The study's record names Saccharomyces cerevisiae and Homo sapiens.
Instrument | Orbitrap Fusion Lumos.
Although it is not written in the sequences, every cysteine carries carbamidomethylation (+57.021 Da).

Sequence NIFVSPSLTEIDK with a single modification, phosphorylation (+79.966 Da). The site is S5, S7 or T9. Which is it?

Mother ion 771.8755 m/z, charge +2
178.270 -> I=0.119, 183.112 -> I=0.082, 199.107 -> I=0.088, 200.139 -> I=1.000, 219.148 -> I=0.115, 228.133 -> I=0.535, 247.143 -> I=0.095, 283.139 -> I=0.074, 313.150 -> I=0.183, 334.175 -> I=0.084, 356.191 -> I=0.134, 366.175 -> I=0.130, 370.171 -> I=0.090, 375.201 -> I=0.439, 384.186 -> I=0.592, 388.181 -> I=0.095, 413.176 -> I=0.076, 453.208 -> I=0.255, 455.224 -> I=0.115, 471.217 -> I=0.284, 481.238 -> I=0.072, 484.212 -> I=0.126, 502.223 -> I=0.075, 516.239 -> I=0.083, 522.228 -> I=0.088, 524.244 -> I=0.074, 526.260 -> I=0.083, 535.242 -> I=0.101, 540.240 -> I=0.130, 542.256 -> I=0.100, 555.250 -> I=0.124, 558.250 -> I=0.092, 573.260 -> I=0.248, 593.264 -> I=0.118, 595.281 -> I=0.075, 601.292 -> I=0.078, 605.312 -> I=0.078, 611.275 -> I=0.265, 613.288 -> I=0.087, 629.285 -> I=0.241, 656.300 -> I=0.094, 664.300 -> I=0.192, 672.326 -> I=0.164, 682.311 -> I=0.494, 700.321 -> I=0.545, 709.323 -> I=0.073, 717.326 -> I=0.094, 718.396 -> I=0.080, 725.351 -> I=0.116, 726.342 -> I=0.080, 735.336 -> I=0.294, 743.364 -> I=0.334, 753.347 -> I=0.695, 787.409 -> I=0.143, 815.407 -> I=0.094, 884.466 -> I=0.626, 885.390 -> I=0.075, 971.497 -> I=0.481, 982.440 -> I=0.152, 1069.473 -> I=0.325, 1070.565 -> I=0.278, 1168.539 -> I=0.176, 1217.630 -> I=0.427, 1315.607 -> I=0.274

Localization to S7 is in line with y7 at 885.390 and y8 at 982.440; localization to S5 is not. Localization to S7 is in line with y5 at 605.312 and y6 at 718.396; localization to T9 is not. The modification is on S7: NIFVSPS(+79.97)LTEIDK.

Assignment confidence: fairly confident
Peaks accounted for:
200.139: a2
228.133: b2
334.175: internal-FVS
375.201: b3
535.242: y9(2+)
605.312: y5
718.396: y6
787.409: y7-98
884.466: y8-98
885.390: y7
971.497: y9-98
982.440: y8
1069.473: y9
1168.539: b10
1217.630: y11-98
1315.607: y11